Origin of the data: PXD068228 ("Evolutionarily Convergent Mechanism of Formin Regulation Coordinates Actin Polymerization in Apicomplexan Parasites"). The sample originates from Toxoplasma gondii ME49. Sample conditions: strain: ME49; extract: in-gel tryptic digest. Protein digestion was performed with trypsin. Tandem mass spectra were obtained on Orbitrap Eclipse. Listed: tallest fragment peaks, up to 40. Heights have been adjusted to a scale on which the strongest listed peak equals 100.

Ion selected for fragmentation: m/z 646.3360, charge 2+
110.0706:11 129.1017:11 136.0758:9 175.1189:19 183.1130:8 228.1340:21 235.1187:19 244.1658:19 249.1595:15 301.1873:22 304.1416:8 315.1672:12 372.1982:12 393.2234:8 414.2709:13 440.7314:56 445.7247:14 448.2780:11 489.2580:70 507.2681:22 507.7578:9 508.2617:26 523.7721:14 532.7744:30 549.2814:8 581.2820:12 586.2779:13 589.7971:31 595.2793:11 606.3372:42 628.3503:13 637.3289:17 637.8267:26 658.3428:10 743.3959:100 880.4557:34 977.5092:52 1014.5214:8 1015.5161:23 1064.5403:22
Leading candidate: LNSPHHVNAFR
Est. probability: 0.99
Precursor mass error: -0.5 ppm | Intensity explained: 72% | From protein: Rhoptry neck protein 2 (RON2, B6KV60) | Order not fixed by the main ion series: A9-F10
Fragment ions:
110.0706 11 immonium H
129.1017 11 ?
136.0758 9 ?
175.1189 19 y1+
183.1130 8 ?
228.1340 21 b2+
235.1187 19 int(PH)
244.1658 19 ?
249.1595 15 ?
301.1873 22 ?
304.1416 8 ?
315.1672 12 b3+
372.1982 12 y6++
393.2234 8 y3+
414.2709 13 ?
440.7314 56 y7++
445.7247 14 ?
448.2780 11 ?
489.2580 70 y8++
507.2681 22 y4+
507.7578 9 ?
508.2617 26 ?
523.7721 14 y9-H2O++
532.7744 30 y9++
549.2814 8 b5+
581.2820 12 y10-NH3++
586.2779 13 ?
589.7971 31 y10++
595.2793 11 ?
606.3372 42 y5+
628.3503 13 ?
637.3289 17 p-H2O++
637.8267 26 p-NH3++
658.3428 10 ?
743.3959 100 y6+
880.4557 34 y7+
977.5092 52 y8+
1014.5214 8 ?
1015.5161 23 ?
1064.5403 22 y9+